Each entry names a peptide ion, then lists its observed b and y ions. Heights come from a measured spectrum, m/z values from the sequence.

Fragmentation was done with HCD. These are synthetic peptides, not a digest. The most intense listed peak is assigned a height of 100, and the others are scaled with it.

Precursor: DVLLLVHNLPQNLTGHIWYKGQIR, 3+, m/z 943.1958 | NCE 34
    m/z: 328.19 ab: 100 id: b3
    m/z: 950.52 ab: 64 id: y7
    m/z: 441.27 ab: 60 id: b4
    m/z: 215.10 ab: 49 id: b2
    m/z: 905.99 ab: 39 id: y15++
    m/z: 1063.60 ab: 27 id: y8
    m/z: 764.44 ab: 25 id: y6
    m/z: 1358.73 ab: 24 id: y11
    m/z: 1017.61 ab: 19 id: b9
    m/z: 1257.69 ab: 19 id: y10
    m/z: 1088.08 ab: 18 id: y18++
    m/z: 473.28 ab: 17 id: y4
    m/z: 554.35 ab: 17 id: b5
    m/z: 601.38 ab: 17 id: y5
    m/z: 175.12 ab: 16 id: y1
    m/z: 1810.97 ab: 16 id: y15
    m/z: 1019.55 ab: 12 id: y17++
    m/z: 790.48 ab: 10 id: b7
    m/z: 904.53 ab: 10 id: b8
    m/z: 1200.66 ab: 9 id: y9
    m/z: 962.53 ab: 8 id: y16++
    m/z: 653.42 ab: 7 id: b6
    m/z: 1137.62 ab: 7 id: y19++
    m/z: 1471.82 ab: 7 id: y12
    m/z: 1585.86 ab: 6 id: y13
    m/z: 1356.76 ab: 5 id: b12
    m/z: 288.20 ab: 4 id: y2
    m/z: 679.87 ab: 4 id: y11++
    m/z: 1194.16 ab: 4 id: y20++
    m/z: 532.31 ab: 3 id: y8++
    m/z: 629.35 ab: 3 id: y10++
    m/z: 736.41 ab: 3 id: y12++
    m/z: 793.43 ab: 3 id: y13++
    m/z: 857.46 ab: 3 id: y14++
    m/z: 882.99 ab: 3 id: b16++
    m/z: 416.26 ab: 2 id: y3
    m/z: 600.84 ab: 2 id: y9++
    m/z: 1469.85 ab: 2 id: b13
    m/z: 1627.92 ab: 2 id: b15
    m/z: 1713.92 ab: 2 id: y14

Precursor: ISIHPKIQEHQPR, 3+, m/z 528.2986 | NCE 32
    m/z: 566.81 ab: 100 id: y9++
    m/z: 635.34 ab: 26 id: y10++
    m/z: 735.40 ab: 26 id: y12++
    m/z: 272.17 ab: 15 id: y2
    m/z: 518.29 ab: 12 id: y8++
    m/z: 537.29 ab: 12 id: y4
    m/z: 175.12 ab: 9 id: y1
    m/z: 201.12 ab: 9 id: b2
    m/z: 400.23 ab: 9 id: y3
    m/z: 451.27 ab: 9 id: b4
    m/z: 666.33 ab: 9 id: y5
    m/z: 691.89 ab: 9 id: y11++
    m/z: 794.39 ab: 9 id: y6
    m/z: 1132.62 ab: 9 id: y9
    m/z: 454.24 ab: 6 id: y7++
    m/z: 704.89 ab: 6 id: b12++
    m/z: 907.47 ab: 6 id: y7
    m/z: 269.15 ab: 3 id: y4++

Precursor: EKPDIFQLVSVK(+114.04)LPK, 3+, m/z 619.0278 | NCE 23
    m/z: 785.49 ab: 100 id: y6
    m/z: 799.47 ab: 61 id: y13++
    m/z: 884.56 ab: 34 id: y7
    m/z: 486.26 ab: 28 id: b8++
    m/z: 971.52 ab: 25 id: b8
    m/z: 599.39 ab: 22 id: y4
    m/z: 858.44 ab: 19 id: b7
    m/z: 535.80 ab: 18 id: b9++
    m/z: 244.17 ab: 17 id: y2
    m/z: 442.78 ab: 17 id: y7++
    m/z: 698.46 ab: 17 id: y5
    m/z: 806.46 ab: 14 id: b13++
    m/z: 429.72 ab: 13 id: b7++
    m/z: 997.64 ab: 13 id: y8
    m/z: 393.25 ab: 12 id: y6++
    m/z: 357.25 ab: 9 id: y3
    m/z: 749.92 ab: 7 id: b12++
    m/z: 579.31 ab: 6 id: b10++
    m/z: 499.32 ab: 5 id: y8++
    m/z: 1070.59 ab: 5 id: b9
    m/z: 583.31 ab: 4 id: b5
    m/z: 730.38 ab: 4 id: b6
    m/z: 258.14 ab: 3 id: b2
    m/z: 349.73 ab: 2 id: y5++
    m/z: 563.35 ab: 2 id: y9++
    m/z: 636.89 ab: 2 id: y10++
    m/z: 147.11 ab: 1 id: y1
    m/z: 693.43 ab: 1 id: y11++
    m/z: 854.99 ab: 1 id: b14++

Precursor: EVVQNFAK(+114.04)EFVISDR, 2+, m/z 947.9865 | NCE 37
    m/z: 1178.62 ab: 100 id: y9
    m/z: 865.44 ab: 93 id: y7
    m/z: 175.12 ab: 91 id: y1
    m/z: 229.12 ab: 88 id: b2
    m/z: 736.40 ab: 86 id: y6
    m/z: 377.18 ab: 79 id: y3
    m/z: 1107.58 ab: 75 id: y8
    m/z: 1439.73 ab: 70 id: y11
    m/z: 1325.68 ab: 66 id: y10
    m/z: 490.26 ab: 63 id: y4
    m/z: 589.33 ab: 45 id: y5
    m/z: 1567.79 ab: 28 id: y12
    m/z: 328.19 ab: 16 id: b3
    m/z: 290.15 ab: 15 id: y2
    m/z: 1666.85 ab: 8 id: y13
    m/z: 570.29 ab: 7 id: b5
    m/z: 554.29 ab: 5 id: y8++
    m/z: 456.25 ab: 4 id: b4
    m/z: 663.35 ab: 4 id: y10++
    m/z: 717.36 ab: 3 id: b6

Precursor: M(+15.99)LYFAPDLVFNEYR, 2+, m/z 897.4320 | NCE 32
    m/z: 1152.57 ab: 100 id: y9
    m/z: 424.19 ab: 53 id: b3
    m/z: 1370.67 ab: 40 id: y11
    m/z: 261.13 ab: 39 id: b2
    m/z: 1223.61 ab: 37 id: y10
    m/z: 940.49 ab: 23 id: y7
    m/z: 1533.74 ab: 18 id: y12
    m/z: 728.34 ab: 10 id: y5
    m/z: 338.18 ab: 8 id: y2
    m/z: 827.40 ab: 7 id: y6
    m/z: 571.26 ab: 5 id: b4
    m/z: 576.79 ab: 4 id: y9++
    m/z: 581.27 ab: 4 id: y4
    m/z: 1055.52 ab: 4 id: y8
    m/z: 175.12 ab: 3 id: y1
    m/z: 467.22 ab: 2 id: y3
    m/z: 642.30 ab: 2 id: b5

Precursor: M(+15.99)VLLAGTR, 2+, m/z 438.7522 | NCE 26
    m/z: 630.39 ab: 100 id: y6
    m/z: 517.31 ab: 59 id: y5
    m/z: 404.23 ab: 38 id: y4
    m/z: 360.20 ab: 33 id: b3
    m/z: 247.11 ab: 32 id: b2
    m/z: 333.19 ab: 15 id: y3
    m/z: 729.46 ab: 9 id: y7
    m/z: 175.12 ab: 3 id: y1
    m/z: 473.28 ab: 3 id: b4

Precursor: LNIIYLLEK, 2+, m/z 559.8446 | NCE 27
    m/z: 228.13 ab: 100 id: b2
    m/z: 665.39 ab: 73 id: y5
    m/z: 778.47 ab: 68 id: y6
    m/z: 891.55 ab: 51 id: y7
    m/z: 341.22 ab: 33 id: b3
    m/z: 1005.60 ab: 17 id: y8
    m/z: 389.24 ab: 14 id: y3
    m/z: 502.32 ab: 13 id: y4
    m/z: 276.16 ab: 10 id: y2
    m/z: 147.11 ab: 4 id: y1
    m/z: 454.30 ab: 4 id: b4
    m/z: 617.37 ab: 3 id: b5
    m/z: 730.45 ab: 3 id: b6
    m/z: 446.28 ab: 2 id: y7++

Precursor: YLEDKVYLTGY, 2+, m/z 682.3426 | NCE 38
    m/z: 182.08 ab: 100 id: y1
    m/z: 239.10 ab: 68 id: y2
    m/z: 277.15 ab: 45 id: b2
    m/z: 340.15 ab: 17 id: y3
    m/z: 748.39 ab: 16 id: b6
    m/z: 649.32 ab: 8 id: b5
    m/z: 406.20 ab: 7 id: b3
    m/z: 521.22 ab: 7 id: b4
    m/z: 911.45 ab: 5 id: b7
    m/z: 453.23 ab: 2 id: y4
    m/z: 843.46 ab: 2 id: y7
    m/z: 1087.53 ab: 2 id: y9
    m/z: 616.30 ab: 1 id: y5
    m/z: 1024.54 ab: 1 id: b8

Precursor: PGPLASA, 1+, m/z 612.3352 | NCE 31
    m/z: 436.26 ab: 100 id: b5
    m/z: 365.22 ab: 76 id: b4
    m/z: 458.26 ab: 46 id: y5
    m/z: 155.08 ab: 45 id: b2
    m/z: 252.13 ab: 41 id: b3
    m/z: 523.29 ab: 33 id: b6
    m/z: 515.28 ab: 16 id: y6
    m/z: 248.12 ab: 4 id: y3

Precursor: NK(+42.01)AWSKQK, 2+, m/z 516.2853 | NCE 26
    m/z: 747.41 ab: 100 id: y6
    m/z: 285.16 ab: 80 id: b2
    m/z: 676.38 ab: 42 id: y5
    m/z: 356.19 ab: 30 id: b3
    m/z: 459.26 ab: 30 id: y7++
    m/z: 490.30 ab: 19 id: y4
    m/z: 147.11 ab: 13 id: y1
    m/z: 885.46 ab: 13 id: b7
    m/z: 275.17 ab: 8 id: y2
    m/z: 542.27 ab: 8 id: b4
    m/z: 403.27 ab: 4 id: y3
    m/z: 757.40 ab: 4 id: b6
    m/z: 629.30 ab: 2 id: b5
    m/z: 917.52 ab: 1 id: y7

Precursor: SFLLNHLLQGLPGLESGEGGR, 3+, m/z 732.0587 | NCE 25
    m/z: 479.73 ab: 100 id: y10++
    m/z: 958.46 ab: 91 id: y10
    m/z: 1236.71 ab: 38 id: b11
    m/z: 1123.63 ab: 23 id: b10
    m/z: 691.30 ab: 11 id: y7
    m/z: 618.86 ab: 10 id: b11++
    m/z: 861.41 ab: 7 id: y9
    m/z: 938.55 ab: 6 id: b8
    m/z: 475.23 ab: 5 id: y5
    m/z: 804.38 ab: 4 id: y8
    m/z: 1066.60 ab: 4 id: b9
    m/z: 533.81 ab: 3 id: b9++
    m/z: 825.46 ab: 3 id: b7
    m/z: 980.53 ab: 3 id: y19++
    m/z: 235.11 ab: 2 id: b2
    m/z: 536.28 ab: 1 id: y11++
    m/z: 923.99 ab: 1 id: y18++
    m/z: 1128.56 ab: 1 id: y12

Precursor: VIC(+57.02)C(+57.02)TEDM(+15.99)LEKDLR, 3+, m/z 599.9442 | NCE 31
    m/z: 793.34 ab: 100 id: y12++
    m/z: 713.32 ab: 36 id: y11++
    m/z: 288.20 ab: 25 id: y2
    m/z: 633.31 ab: 24 id: y10++
    m/z: 213.16 ab: 21 id: b2
    m/z: 175.12 ab: 13 id: y1
    m/z: 531.32 ab: 13 id: y4
    m/z: 660.37 ab: 12 id: y5
    m/z: 849.88 ab: 12 id: y13++
    m/z: 773.45 ab: 11 id: y6
    m/z: 1035.51 ab: 11 id: y8
    m/z: 403.23 ab: 9 id: y3
    m/z: 582.78 ab: 8 id: y9++
    m/z: 920.49 ab: 8 id: y7
    m/z: 460.75 ab: 7 id: y7++
    m/z: 518.26 ab: 6 id: y8++
    m/z: 373.19 ab: 4 id: b3
    m/z: 1164.56 ab: 3 id: y9
    m/z: 1265.60 ab: 3 id: y10

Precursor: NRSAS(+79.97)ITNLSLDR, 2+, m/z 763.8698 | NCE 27
    m/z: 175.12 ab: 100 id: y1
    m/z: 931.52 ab: 65 id: y8
    m/z: 818.44 ab: 51 id: y7
    m/z: 271.15 ab: 39 id: b2
    m/z: 490.26 ab: 27 id: y4
    m/z: 1098.52 ab: 25 id: y9
    m/z: 429.22 ab: 24 id: b4
    m/z: 1352.62 ab: 23 id: b12
    m/z: 717.39 ab: 20 id: y6
    m/z: 603.35 ab: 17 id: y5
    m/z: 924.39 ab: 14 id: b8
    m/z: 1256.59 ab: 14 id: y11
    m/z: 1037.48 ab: 13 id: b9
    m/z: 290.15 ab: 10 id: y2
    m/z: 403.23 ab: 9 id: y3